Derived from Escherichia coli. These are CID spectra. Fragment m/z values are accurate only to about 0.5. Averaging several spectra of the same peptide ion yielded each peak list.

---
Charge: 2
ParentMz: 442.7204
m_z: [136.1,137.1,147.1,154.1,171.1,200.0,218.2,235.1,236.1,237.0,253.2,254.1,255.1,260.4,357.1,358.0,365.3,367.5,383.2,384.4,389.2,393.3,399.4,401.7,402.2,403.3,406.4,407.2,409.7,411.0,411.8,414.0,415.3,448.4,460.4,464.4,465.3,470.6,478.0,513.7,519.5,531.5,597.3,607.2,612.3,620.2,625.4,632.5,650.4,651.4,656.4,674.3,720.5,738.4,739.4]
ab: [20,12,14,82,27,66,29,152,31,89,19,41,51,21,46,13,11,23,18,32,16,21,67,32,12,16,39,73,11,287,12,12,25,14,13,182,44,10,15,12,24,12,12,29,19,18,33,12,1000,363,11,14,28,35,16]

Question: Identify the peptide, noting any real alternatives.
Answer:
1. SM(ox)WGFLK (confidence 99%)

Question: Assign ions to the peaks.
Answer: b2 (235.1); a3 (393.3); y6++ (399.4); y3 (407.2); y4 (464.4); y4 isotope (465.3); b5-H2O (607.2); b5 (625.4); y5 (650.4); y5 isotope (651.4); b6-H2O (720.5); b6 (738.4); b6 isotope (739.4)

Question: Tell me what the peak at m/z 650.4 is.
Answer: That peak, m/z 650.4, is y5: the last 5 residues (WGFLK), charge 1+.

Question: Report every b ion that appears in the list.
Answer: b2, b5 and b6.